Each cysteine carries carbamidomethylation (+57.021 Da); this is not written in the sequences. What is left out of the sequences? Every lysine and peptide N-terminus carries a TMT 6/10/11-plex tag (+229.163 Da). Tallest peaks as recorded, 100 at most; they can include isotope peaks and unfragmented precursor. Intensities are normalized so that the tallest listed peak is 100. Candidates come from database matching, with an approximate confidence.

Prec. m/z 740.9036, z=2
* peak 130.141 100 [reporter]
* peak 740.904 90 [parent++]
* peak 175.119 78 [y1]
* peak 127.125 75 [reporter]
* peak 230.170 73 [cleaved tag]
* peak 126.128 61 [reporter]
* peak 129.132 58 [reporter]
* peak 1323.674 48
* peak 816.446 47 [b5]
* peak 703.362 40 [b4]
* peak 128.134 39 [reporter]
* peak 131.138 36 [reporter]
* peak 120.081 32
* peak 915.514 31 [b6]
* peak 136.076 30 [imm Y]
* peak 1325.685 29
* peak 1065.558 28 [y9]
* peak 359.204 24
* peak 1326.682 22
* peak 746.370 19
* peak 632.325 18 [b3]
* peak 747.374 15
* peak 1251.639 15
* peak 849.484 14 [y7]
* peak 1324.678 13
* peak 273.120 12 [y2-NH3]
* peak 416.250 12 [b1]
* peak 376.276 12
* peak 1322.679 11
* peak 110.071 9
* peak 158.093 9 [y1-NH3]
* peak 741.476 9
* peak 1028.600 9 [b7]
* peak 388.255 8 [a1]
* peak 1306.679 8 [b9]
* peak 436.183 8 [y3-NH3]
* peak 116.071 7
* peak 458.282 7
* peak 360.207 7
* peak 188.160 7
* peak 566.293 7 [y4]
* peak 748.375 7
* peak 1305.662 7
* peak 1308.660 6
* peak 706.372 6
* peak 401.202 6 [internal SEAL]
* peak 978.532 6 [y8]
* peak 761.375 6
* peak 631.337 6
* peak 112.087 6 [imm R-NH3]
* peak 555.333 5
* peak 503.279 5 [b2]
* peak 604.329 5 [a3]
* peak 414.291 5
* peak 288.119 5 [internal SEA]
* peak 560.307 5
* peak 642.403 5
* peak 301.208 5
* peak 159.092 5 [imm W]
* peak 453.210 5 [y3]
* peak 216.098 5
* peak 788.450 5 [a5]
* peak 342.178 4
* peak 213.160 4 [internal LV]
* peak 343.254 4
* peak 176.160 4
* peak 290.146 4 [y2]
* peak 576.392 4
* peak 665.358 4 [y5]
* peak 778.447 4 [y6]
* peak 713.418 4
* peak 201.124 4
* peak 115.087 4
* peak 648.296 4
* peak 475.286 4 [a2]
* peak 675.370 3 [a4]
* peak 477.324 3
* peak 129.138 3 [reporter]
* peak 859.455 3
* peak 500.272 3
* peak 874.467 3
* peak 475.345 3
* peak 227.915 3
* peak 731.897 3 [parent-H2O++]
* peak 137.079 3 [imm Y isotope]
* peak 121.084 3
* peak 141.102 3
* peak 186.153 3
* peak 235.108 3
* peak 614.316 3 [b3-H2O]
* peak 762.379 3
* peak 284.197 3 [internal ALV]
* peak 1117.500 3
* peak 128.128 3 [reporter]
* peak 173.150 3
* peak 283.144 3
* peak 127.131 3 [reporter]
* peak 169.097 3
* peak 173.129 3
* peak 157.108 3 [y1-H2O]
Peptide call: WSEALVLYDR 0.99
PTMs: only the fixed ones; Monoisotopic mass: 1479.7925 Da; Precursor error: +0.1 ppm; Explained intensity: 69%; Bond coverage: 9 of 9; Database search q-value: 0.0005; Species: Homo sapiens

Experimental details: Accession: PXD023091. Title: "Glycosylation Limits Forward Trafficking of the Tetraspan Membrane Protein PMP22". The sample derives from Homo sapiens. Conditions of this sample: strain: HEK293; material: cell lysate; treatment: anti-myc co-immunoprecipitation (PMP22 bait); extract: anti-myc immunoprecipitate; method: TMT 6-plex, MudPIT LC-MS/MS. Peptides were produced with trypsin as the protease. Peptides were fragmented with HCD.